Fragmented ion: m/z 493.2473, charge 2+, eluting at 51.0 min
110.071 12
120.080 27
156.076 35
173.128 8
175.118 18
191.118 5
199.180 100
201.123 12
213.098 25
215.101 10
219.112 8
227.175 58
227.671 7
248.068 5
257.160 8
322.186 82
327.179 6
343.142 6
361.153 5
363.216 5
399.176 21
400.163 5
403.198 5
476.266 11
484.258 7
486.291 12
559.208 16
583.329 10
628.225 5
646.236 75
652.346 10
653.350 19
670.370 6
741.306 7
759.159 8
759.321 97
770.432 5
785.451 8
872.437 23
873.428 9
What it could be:
1) LLISC(cam)WGH - 99%
Monoisotopic mass: 984.4851 Da | Precursor mass error: -5.1 ppm | Share of listed intensity explained: 61% | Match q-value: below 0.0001 | From protein: 5'-3' exonuclease PLD3 (PLD3, Q8IV08) | Species: Homo sapiens | Measured neutral mass: 984.480 Da | Peptide ends: one end was not made by the enzyme | Residues the ladder does not order: none
Interpreted peaks:
110.071 12 imm H
120.080 27 ?
156.076 35 y1
173.128 8 internal-IS-CO
175.118 18 ?
191.118 5 ?
199.180 100 a2
201.123 12 internal-IS
213.098 25 y2
215.101 10 ?
219.112 8 ?
227.175 58 b2
227.671 7 ?
248.068 5 internal-SC(cam)
257.160 8 ?
322.186 82 ?
327.179 6 ?
343.142 6 internal-ISC(cam)-H2O
361.153 5 internal-ISC(cam)
363.216 5 ?
399.176 21 y3
400.163 5 ?
403.198 5 ?
476.266 11 ?
484.258 7 ?
486.291 12 ?
559.208 16 y4
583.329 10 ?
628.225 5 y5-H2O
646.236 75 y5
652.346 10 ?
653.350 19 ?
670.370 6 ?
741.306 7 y6-H2O
759.159 8 ?
759.321 97 y6
770.432 5 ?
785.451 8 ?
872.437 23 ?
873.428 9 ?

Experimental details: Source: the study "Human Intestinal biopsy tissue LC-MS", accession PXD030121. The sample originates from Homo sapiens. Sample conditions: material: colon biopsy tissue; clinical group: severe ulcerative colitis; treatment: none (no infliximab history). Peptides were produced with trypsin as the protease. Spectra were recorded on Orbitrap Exploris 480 using HCD fragmentation.